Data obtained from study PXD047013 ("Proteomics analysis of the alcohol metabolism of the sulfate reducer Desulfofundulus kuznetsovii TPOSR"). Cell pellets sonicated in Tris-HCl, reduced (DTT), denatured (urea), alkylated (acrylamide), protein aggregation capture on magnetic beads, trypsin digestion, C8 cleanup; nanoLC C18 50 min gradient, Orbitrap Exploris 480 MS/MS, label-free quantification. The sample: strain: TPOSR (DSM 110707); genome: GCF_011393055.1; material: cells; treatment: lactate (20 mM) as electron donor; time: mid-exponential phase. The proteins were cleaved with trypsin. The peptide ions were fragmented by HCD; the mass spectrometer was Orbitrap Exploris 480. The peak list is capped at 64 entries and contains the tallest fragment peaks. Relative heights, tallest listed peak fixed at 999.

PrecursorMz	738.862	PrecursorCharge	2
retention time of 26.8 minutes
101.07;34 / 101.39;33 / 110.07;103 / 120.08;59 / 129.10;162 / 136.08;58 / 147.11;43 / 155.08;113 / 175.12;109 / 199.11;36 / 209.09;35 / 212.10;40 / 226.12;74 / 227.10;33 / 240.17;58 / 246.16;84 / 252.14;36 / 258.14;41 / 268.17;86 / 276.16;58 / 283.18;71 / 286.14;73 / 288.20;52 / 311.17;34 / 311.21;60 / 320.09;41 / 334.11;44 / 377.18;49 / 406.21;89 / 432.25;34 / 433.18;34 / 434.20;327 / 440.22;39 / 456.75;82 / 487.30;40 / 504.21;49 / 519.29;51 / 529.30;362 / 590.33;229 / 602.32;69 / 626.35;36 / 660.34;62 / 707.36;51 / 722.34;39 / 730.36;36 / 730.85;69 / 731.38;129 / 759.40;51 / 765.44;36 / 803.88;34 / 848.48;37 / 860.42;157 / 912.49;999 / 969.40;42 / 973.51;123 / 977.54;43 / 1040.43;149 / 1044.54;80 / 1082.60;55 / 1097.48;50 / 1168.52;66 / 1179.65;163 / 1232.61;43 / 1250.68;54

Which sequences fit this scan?
LGDM[+15.9949]ALEAMPGVEK
Reliability: confident

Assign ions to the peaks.
529.30 (y5); 129.10 (y1-H2O); 860.42 (y8); 731.38 (y7); 973.51 (y9); 1044.54 (y10); 286.14 (b3); 660.34 (y6); 276.16 (y2); 504.21 (b5); 334.11 (int DM[+15.9949]A); 147.11 (y1); 258.14 (a3); 320.09 (int GDM[+15.9949]); 440.22 (b5-CH4SO); 432.25 (y4); 433.18 (b4)
Likely interfering peptide: EPAPGLPNVDVAAAR (2+, m/z 738.90): 175.12 (y1); 227.10 (b2); 246.16 (y2); 487.30 (y5); 602.32 (y6); 912.49 (y9); 1082.60 (y11); 1179.65 (y12)